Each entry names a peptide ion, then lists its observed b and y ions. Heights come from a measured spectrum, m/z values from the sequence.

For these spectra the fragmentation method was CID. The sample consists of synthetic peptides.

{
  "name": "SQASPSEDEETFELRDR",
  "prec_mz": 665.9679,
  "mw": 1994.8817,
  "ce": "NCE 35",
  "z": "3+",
  "peak_list": [[216.098, 12.46, "b2+"], [280.169, 0.24, "y4++"], [287.135, 6.74, "b3+"], [290.146, 0.10, "y2+"], [374.167, 5.69, "b4+"], [418.225, 0.15, "y6++"], [446.247, 0.11, "y3+"], [468.749, 0.51, "y7++"], [471.220, 0.24, "b5+"], [533.270, 0.39, "y8++"], [558.252, 0.46, "b6+"], [559.331, 0.44, "y4+"], [597.791, 1.85, "y9++"], [687.294, 0.14, "b7+"], [688.374, 0.16, "y5+"], [719.826, 1.20, "y11++"], [811.868, 43.92, "y13++"], [835.442, 0.01, "y6+"], [855.384, 71.09, "y14++"], [890.903, 100.00, "y15++"], [911.392, 1.65, "b16++"], [931.364, 0.30, "b9+"], [936.490, 0.10, "y7+"], [954.932, 0.10, "y16++"], [1060.406, 0.06, "b10+"], [1065.532, 0.16, "y8+"], [1161.454, 0.02, "b11+"], [1194.575, 0.16, "y9+"], [1308.523, 0.01, "b12+"], [1437.565, 0.03, "b13+"], [1438.645, 0.03, "y11+"]]
}

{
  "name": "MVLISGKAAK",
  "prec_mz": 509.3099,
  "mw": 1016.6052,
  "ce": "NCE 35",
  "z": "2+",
  "peak_list": [[147.113, 0.75, "y1+"], [218.150, 1.46, "y2+"], [231.116, 41.92, "b2+"], [237.655, 0.03, "y5++"], [281.171, 0.77, "y6++"], [289.187, 4.13, "y3+"], [337.713, 1.69, "y7++"], [344.200, 38.79, "b3+"], [365.220, 0.17, "b7++"], [394.255, 69.38, "y8++"], [400.739, 0.12, "b8++"], [417.282, 1.22, "y4+"], [436.257, 1.50, "b9++"], [443.790, 13.54, "y9++"], [457.284, 8.94, "b4+"], [474.303, 19.23, "y5+"], [544.316, 5.89, "b5+"], [561.336, 78.47, "y6+"], [601.338, 0.91, "b6+"], [674.420, 62.35, "y7+"], [729.433, 1.62, "b7+"], [787.504, 100.00, "y8+"], [800.470, 3.72, "b8+"], [871.507, 10.63, "b9+"], [886.572, 6.08, "y9+"]]
}

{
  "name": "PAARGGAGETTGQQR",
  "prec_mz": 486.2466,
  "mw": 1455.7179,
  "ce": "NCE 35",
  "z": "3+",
  "peak_list": [[152.092, 0.42, "y2++"], [169.097, 5.45, "b2+"], [175.119, 8.58, "y1+"], [216.122, 2.14, "y3++"], [227.132, 0.44, "b5++"], [240.134, 1.25, "b3+"], [244.632, 3.61, "y4++"], [291.161, 0.28, "b7++"], [295.156, 6.57, "y5++"], [303.178, 3.55, "y2+"], [319.672, 1.35, "b8++"], [345.680, 4.62, "y6++"], [384.193, 13.02, "b9++"], [396.235, 1.25, "b4+"], [410.201, 2.18, "y7++"], [431.236, 10.63, "y3+"], [434.717, 19.52, "b10++"], [453.257, 6.25, "b5+"], [474.231, 100.00, "y9++"], [488.258, 0.79, "y4+"], [502.741, 2.56, "y10++"], [510.278, 0.73, "b6+"], [513.752, 1.87, "b12++"], [531.252, 1.70, "y11++"], [577.781, 4.68, "b13++"], [581.315, 7.36, "b7+"], [589.305, 23.52, "y5+"], [638.337, 4.57, "b8+"], [641.810, 46.29, "b14++"], [644.821, 12.66, "y13++"], [680.340, 10.76, "y14++"], [690.353, 15.49, "y6+"], [767.379, 11.24, "b9+"], [868.427, 2.18, "b10+"], [876.417, 1.22, "y8+"]]
}

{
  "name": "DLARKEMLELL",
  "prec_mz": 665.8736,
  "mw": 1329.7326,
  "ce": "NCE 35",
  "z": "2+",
  "peak_list": [[229.118, 13.33, "b2+"], [245.186, 16.63, "y2+"], [300.155, 3.92, "b3+"], [357.201, 4.93, "b6++"], [374.229, 10.68, "y3+"], [422.721, 7.22, "b7++"], [438.249, 3.66, "y7++"], [456.257, 22.25, "b4+"], [479.263, 24.00, "b8++"], [487.313, 11.24, "y4+"], [516.299, 7.99, "y8++"], [543.784, 64.55, "b9++"], [551.818, 10.67, "y9++"], [584.352, 18.48, "b5+"], [600.326, 100.00, "b10++"], [608.360, 69.14, "y10++"], [618.353, 5.69, "y5+"], [713.394, 23.67, "b6+"], [747.396, 1.73, "y6+"], [844.435, 34.11, "b7+"], [875.491, 5.60, "y7+"], [957.519, 56.74, "b8+"], [1031.592, 2.06, "y8+"], [1086.561, 36.94, "b9+"], [1102.629, 3.27, "y9+"], [1199.645, 3.03, "b10+"], [1215.713, 0.10, "y10+"]]
}

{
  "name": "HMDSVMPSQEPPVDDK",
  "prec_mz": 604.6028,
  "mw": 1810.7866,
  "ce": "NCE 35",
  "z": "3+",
  "peak_list": [[236.086, 0.36, "b4++"], [238.621, 0.44, "y4++"], [262.140, 7.67, "y2+"], [269.107, 0.92, "b2+"], [285.621, 0.95, "b5++"], [287.148, 1.03, "y5++"], [335.674, 21.75, "y6++"], [351.141, 2.80, "b6++"], [377.167, 8.62, "y3+"], [384.134, 0.92, "b3+"], [399.667, 1.64, "b7++"], [400.195, 4.18, "y7++"], [443.183, 10.80, "b8++"], [464.225, 5.39, "y8++"], [471.166, 24.15, "b4+"], [476.235, 5.62, "y4+"], [507.213, 4.37, "b9++"], [507.741, 4.37, "y9++"], [556.267, 77.10, "y10++"], [570.234, 21.51, "b5+"], [571.734, 41.16, "b10++"], [573.288, 21.78, "y5+"], [620.260, 3.97, "b11++"], [621.787, 14.54, "y11++"], [668.787, 2.34, "b12++"], [670.341, 68.16, "y6+"], [671.321, 26.34, "y12++"], [701.275, 100.00, "b6+"], [718.321, 17.72, "b13++"], [772.351, 1.08, "y14++"], [775.834, 3.62, "b14++"], [798.327, 2.89, "b7+"], [799.383, 13.11, "y7+"], [833.348, 5.88, "b15++"], [837.871, 1.04, "y15++"], [885.359, 4.27, "b8+"], [927.442, 4.51, "y8+"], [1013.418, 2.53, "b9+"], [1014.474, 2.71, "y9+"], [1111.527, 5.33, "y10+"], [1142.460, 8.51, "b10+"], [1341.635, 0.23, "y12+"]]
}

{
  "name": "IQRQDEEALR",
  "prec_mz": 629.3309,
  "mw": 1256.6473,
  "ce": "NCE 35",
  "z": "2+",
  "peak_list": [[175.119, 0.16, "y1+"], [242.150, 7.51, "b2+"], [288.203, 4.80, "y2+"], [309.166, 0.56, "y5++"], [321.172, 0.67, "b5++"], [359.240, 40.77, "y3+"], [398.251, 9.22, "b3+"], [450.215, 2.16, "b7++"], [485.733, 13.70, "b8++"], [488.283, 37.74, "y4+"], [508.760, 16.74, "y8++"], [526.310, 8.97, "b4+"], [542.275, 10.86, "b9++"], [572.789, 8.22, "y9++"], [617.325, 96.14, "y5+"], [641.337, 100.00, "b5+"], [732.352, 18.93, "y6+"], [770.379, 40.01, "b6+"], [860.411, 20.50, "y7+"], [899.422, 50.15, "b7+"], [970.459, 38.60, "b8+"], [1016.512, 0.76, "y8+"], [1083.543, 49.46, "b9+"]]
}

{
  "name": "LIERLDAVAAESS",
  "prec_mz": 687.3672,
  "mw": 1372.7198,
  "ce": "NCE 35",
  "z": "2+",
  "peak_list": [[193.082, 0.32, "y2+"], [227.175, 0.46, "b2+"], [322.124, 6.22, "y3+"], [356.218, 0.61, "b3+"], [370.719, 0.14, "b6++"], [393.162, 6.66, "y4+"], [406.237, 0.23, "b7++"], [455.771, 0.57, "b8++"], [464.199, 26.56, "y5+"], [491.290, 4.10, "b9++"], [512.319, 2.80, "b4+"], [526.809, 18.12, "b10++"], [563.267, 8.31, "y6+"], [574.283, 1.00, "y11++"], [591.330, 52.15, "b11++"], [625.403, 11.27, "b5+"], [630.825, 0.88, "y12++"], [634.304, 5.75, "y7+"], [634.846, 64.99, "b12++"], [740.430, 7.06, "b6+"], [749.331, 1.57, "y8+"], [811.467, 15.95, "b7+"], [862.415, 0.59, "y9+"], [910.536, 100.00, "b8+"], [981.573, 39.58, "b9+"], [1018.516, 1.21, "y10+"], [1052.610, 35.82, "b10+"], [1147.559, 2.04, "y11+"], [1181.652, 24.00, "b11+"], [1268.684, 0.07, "b12+"]]
}

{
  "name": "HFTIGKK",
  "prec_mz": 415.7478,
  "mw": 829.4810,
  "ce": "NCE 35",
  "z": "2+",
  "peak_list": [[147.113, 48.88, "y1+"], [223.160, 7.38, "y4++"], [250.137, 5.86, "b4++"], [275.208, 9.09, "y2+"], [285.135, 86.82, "b2+"], [332.229, 17.24, "y3+"], [342.695, 23.86, "b6++"], [347.218, 16.54, "y6++"], [386.182, 91.55, "b3+"], [445.313, 17.13, "y4+"], [499.266, 21.22, "b4+"], [546.361, 78.17, "y5+"], [556.288, 26.17, "b5+"], [684.383, 100.00, "b6+"], [693.429, 60.01, "y6+"]]
}